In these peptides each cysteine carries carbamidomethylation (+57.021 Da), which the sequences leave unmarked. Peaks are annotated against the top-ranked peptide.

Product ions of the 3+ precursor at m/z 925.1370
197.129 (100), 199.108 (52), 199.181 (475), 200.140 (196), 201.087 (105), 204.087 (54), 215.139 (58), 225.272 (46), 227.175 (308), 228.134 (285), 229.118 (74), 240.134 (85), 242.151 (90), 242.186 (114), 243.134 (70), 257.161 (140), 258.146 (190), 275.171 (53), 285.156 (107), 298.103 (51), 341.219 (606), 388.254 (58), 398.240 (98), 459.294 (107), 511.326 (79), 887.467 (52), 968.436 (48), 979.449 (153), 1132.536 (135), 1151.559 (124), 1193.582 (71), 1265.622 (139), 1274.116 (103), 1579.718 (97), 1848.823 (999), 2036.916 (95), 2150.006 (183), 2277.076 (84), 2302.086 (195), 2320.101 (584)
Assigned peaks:
ion	m/z
int. IT-H2O	197.129
a2	199.181
int. LN-CO	200.140
int. AE	201.087
int. IT	215.139
b2	227.175
int. LN	228.134
int. EV	229.118
int. LQ	242.151
y2-H2O	257.161
y2-NH3	258.146
y2	275.171
int. NLG	285.156
b3	341.219
y3	388.254
int. LNLG	398.240
y4	459.294
b5	511.326
y17(2+)	968.436
y21-H2O(2+)	1151.559
b22(2+)	1193.582
y23(2+)	1274.116
y18	2036.916
y19	2150.006
y21-H2O	2302.086
y21	2320.101
Ranked matches:
#1 LLNLGLITESQAHTLEDEVAEALQK, carrying a calcium ion in place of two protons (+37.947 Da) at an undetermined site [40%]
Neutral mass: 2772.389 Da

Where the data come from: The sample comes from Mus musculus. The sample: strain: NOD; material: pancreatic islets. Protease: trypsin. Data were collected on timsTOF. Peaks come from MaxQuant's processed lists, in which most multiply charged fragments are given as 1+.